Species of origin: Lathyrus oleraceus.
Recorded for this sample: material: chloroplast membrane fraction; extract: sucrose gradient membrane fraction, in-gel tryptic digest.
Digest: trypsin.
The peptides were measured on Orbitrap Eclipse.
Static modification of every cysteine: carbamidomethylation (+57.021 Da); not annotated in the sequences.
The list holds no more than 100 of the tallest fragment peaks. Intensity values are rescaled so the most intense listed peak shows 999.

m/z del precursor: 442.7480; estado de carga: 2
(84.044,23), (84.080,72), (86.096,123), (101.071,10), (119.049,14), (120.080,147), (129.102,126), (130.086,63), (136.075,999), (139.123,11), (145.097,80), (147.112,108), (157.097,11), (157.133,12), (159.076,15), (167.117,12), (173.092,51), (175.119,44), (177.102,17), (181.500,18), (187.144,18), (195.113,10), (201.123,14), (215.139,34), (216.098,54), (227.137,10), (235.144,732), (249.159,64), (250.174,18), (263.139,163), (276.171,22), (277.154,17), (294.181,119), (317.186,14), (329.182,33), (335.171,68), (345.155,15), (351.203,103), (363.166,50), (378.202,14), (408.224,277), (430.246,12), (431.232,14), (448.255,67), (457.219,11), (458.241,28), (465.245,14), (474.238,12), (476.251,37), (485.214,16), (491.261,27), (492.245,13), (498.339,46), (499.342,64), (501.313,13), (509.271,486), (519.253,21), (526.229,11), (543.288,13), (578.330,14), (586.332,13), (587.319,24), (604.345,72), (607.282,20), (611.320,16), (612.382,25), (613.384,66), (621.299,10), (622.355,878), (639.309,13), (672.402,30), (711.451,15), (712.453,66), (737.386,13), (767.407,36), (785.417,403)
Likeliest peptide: VYLTGGFK - 99%
Formula: C43H65N9O11
Theoretical neutral mass: 883.4804 Da
Precursor mass error: +1.2 ppm
Neutral mass: 883.481 Da
Order not shown by the fragments: none
Labelled peaks: K-NH3 immonium 84.080, L/I immonium 86.096, F immonium 120.080, y1-H2O 129.102, y1-NH3 130.086, Y immonium 136.075, y1 147.112, int TG 159.076, int LT-CO 187.144, int LT 215.139, int TGG 216.098, a2 235.144, b2 263.139, y2-H2O 276.171, y2-NH3 277.154, y2 294.181, int LTGG 329.182, y3 351.203, int TGGF 363.166, int YLT 378.202, y4 408.224, y5-H2O 491.261, y5-NH3 492.245, y5 509.271, y6-H2O 604.345, y6 622.355, y7-H2O 767.407, y7 785.417